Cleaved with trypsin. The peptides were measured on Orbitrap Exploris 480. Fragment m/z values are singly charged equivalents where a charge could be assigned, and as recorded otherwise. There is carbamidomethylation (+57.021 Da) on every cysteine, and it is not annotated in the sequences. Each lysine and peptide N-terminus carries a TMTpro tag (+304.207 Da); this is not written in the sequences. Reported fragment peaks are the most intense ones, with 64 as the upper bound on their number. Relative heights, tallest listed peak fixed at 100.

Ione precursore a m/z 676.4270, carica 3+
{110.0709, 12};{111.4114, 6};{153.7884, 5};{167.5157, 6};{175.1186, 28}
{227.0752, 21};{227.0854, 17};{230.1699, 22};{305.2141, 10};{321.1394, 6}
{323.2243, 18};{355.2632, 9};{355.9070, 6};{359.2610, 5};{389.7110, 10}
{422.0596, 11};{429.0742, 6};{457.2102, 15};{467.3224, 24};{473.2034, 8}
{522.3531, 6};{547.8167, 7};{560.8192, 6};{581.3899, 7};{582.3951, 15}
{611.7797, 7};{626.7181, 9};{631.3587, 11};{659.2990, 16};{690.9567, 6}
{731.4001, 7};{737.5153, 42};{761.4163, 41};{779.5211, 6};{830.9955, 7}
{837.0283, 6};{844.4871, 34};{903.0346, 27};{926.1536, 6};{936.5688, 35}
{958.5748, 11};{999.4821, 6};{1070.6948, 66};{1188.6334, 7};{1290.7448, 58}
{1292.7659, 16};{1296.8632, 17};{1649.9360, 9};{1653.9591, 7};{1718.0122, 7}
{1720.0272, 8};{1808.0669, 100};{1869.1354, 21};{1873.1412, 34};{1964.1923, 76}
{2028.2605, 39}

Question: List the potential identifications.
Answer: KPVHILTPSATVR
Confidence: very strong

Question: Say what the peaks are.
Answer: 110.0709 -> Imm-H, 175.1186 -> y1, 305.2141 -> cleaved tag, 467.3224 -> b3++, 547.8167 -> y10++, 731.4001 -> y7, 737.5153 -> b1, 844.4871 -> y8, 1070.6948 -> b4, 1290.7448 -> y12, 1296.8632 -> b6